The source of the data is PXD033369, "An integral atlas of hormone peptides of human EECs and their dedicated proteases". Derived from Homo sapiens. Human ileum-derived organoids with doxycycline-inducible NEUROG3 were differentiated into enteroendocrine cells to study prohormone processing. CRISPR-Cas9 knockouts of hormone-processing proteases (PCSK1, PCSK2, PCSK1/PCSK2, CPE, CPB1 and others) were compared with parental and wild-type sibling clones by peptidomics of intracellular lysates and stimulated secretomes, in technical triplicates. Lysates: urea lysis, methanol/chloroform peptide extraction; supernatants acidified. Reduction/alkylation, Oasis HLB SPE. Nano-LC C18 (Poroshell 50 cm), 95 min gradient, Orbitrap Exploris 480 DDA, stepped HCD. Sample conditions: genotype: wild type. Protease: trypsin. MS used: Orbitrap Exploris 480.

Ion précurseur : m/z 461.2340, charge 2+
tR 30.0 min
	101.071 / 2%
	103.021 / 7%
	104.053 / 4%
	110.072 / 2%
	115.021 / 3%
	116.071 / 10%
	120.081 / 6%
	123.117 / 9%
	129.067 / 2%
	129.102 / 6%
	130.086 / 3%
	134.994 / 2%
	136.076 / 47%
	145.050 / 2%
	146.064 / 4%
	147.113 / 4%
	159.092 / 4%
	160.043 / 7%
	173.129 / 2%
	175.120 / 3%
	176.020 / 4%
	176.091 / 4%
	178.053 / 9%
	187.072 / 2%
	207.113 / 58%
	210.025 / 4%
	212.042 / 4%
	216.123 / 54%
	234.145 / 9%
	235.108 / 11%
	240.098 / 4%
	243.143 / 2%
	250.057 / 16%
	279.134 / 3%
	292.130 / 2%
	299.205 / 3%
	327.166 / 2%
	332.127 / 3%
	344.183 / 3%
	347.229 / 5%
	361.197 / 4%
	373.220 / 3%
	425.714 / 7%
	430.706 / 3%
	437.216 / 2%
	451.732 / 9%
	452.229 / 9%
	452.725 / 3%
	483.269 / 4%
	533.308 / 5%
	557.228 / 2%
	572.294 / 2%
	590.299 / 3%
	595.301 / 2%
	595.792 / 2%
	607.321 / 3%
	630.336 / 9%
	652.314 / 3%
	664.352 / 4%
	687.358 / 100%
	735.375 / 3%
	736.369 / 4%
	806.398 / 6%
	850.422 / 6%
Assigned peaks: 116.071 = y(1) | 120.081 = immonium F | 136.076 = immonium Y | 207.113 = a(2) | 235.108 = b(2) | 292.130 = b(3) | 327.166 = y(4) | 344.183 = y(7) 2+ | 361.197 = int. GFR | 425.714 = y(8) 2+ | 452.229 = precursor-H2O 2+ | 483.269 = y(5) | 595.301 = b(5) | 630.336 = y(6) | 652.314 = b(6) | 687.358 = y(7) | 806.398 = b(8) | 850.422 = y(8)
Match: AYGFRGPGP (confidence 99%)
Formula: C43H60N12O11; Share of listed intensity explained: 55%; Bond coverage: 7 of 8; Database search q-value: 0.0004; Protein match: Chromogranin-A (CHGA, P10645); Organism: Homo sapiens; Precursor neutral mass: 920.453 Da